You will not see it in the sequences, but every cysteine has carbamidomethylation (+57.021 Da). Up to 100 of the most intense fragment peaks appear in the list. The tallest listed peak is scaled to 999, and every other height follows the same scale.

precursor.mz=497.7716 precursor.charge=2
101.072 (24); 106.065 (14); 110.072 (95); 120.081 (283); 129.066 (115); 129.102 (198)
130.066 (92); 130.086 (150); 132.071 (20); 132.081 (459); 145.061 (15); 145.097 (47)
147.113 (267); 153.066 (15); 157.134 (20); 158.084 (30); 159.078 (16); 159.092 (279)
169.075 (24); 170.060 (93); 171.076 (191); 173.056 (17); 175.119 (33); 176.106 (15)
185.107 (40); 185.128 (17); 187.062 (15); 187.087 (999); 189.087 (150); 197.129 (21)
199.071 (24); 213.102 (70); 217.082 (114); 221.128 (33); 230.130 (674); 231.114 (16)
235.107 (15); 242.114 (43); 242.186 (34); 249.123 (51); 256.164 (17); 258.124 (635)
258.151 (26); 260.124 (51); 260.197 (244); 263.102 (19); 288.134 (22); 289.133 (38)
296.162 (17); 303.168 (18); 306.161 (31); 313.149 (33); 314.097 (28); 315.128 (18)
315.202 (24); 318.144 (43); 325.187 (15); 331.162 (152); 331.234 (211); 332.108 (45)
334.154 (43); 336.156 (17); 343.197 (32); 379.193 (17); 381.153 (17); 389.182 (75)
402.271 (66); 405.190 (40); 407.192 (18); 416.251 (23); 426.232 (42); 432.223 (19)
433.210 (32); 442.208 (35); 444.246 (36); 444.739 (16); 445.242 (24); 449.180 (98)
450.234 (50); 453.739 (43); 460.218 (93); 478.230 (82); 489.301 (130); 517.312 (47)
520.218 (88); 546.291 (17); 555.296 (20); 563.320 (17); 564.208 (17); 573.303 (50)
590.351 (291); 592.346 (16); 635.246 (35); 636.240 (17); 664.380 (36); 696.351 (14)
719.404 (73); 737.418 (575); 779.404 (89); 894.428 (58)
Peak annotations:
* 147.113 = y1
* 260.197 = y2
* 331.234 = y3
* 402.271 = y4
* 489.301 = y5
* 590.351 = y6
* 737.418 = y7
* 258.124 = b2
* 405.190 = b3
* 129.102 = y1-H2O
* 130.086 = y1-NH3
* 242.186 = y2-H2O
* 719.404 = y7-H2O
* 453.739 = y8-NH3²⁺
* 230.130 = a2
* 157.134 = internal-AL-CO
* 159.078 = internal-SA
* 171.076 = internal-TS-H2O
* 185.128 = internal-AL
* 189.087 = internal-TS
* 221.128 = internal-FT-CO
* 231.114 = internal-FT-H2O
* 242.114 = internal-TSA-H2O
* 249.123 = internal-FT
* 256.164 = internal-AAL
* 260.124 = internal-TSA
* 306.161 = internal-WF-CO
* 318.144 = internal-FTS-H2O
* 331.162 = internal-TSAA
* 334.154 = internal-WF
* 336.156 = internal-FTS
* 343.197 = internal-SAAL
* 407.192 = internal-FTSA
* 120.081 = F immonium
* 159.092 = W immonium
Match: AWFTSAALK [high]
Formula: C48H71N11O12
Theoretical neutral mass: 993.5284 Da
Error: +0.3 ppm
Cleavages seen: 7 of 8

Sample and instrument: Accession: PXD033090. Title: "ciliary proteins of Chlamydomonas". The sample under study is from Chlamydomonas reinhardtii. Conditions of this sample: strain: 21gr (CC-1690, mt+); genotype: wild type; material: cilia. The peptides result from digestion with trypsin. The spectra come from Q Exactive HF, and fragmentation was by HCD.